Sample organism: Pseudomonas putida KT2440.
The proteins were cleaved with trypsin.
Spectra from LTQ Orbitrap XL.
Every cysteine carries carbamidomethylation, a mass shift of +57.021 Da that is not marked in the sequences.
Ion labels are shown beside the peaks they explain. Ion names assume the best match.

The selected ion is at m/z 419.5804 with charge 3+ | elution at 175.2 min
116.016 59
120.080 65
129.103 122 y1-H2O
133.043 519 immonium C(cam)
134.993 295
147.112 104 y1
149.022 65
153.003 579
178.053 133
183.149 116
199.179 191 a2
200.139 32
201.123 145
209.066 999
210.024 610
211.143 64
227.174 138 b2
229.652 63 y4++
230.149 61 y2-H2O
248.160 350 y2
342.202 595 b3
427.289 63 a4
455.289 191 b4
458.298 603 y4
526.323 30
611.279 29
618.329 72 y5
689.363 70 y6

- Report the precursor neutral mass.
  From (m/z − 1.00728) × 3 we get 1255.719 Da.

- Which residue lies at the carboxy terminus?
  K = lysine.

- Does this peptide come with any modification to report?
  No, there is none to report.

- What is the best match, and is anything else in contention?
  LLDILACPITK 0.99

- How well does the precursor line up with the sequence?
  Expected m/z 419.5809; deviation -1.3 ppm.

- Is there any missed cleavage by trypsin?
  There are none.

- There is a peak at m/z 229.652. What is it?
  m/z 229.652 is labelled y4++, which refers to the last 4 residues (PITK), charge 2+.